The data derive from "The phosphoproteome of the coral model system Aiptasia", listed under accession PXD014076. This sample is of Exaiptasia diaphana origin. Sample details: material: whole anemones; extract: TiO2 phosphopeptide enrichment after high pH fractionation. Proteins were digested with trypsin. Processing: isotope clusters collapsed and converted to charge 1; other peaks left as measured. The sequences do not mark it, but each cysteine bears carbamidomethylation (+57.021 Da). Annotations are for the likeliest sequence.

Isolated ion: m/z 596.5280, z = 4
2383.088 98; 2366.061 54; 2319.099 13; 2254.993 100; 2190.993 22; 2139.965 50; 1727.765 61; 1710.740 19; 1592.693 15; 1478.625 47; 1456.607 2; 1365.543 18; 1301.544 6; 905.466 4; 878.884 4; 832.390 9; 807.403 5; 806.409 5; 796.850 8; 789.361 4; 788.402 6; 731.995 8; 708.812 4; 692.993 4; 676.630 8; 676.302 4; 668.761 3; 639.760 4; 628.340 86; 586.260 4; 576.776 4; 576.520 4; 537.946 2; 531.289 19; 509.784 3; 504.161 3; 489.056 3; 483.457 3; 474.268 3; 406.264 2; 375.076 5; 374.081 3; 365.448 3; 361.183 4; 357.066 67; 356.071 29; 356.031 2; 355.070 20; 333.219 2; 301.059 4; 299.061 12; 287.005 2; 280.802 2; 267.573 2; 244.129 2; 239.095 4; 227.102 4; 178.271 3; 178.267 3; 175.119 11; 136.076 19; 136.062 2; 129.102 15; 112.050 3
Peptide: not identified
Neutral mass: 2382.083 Da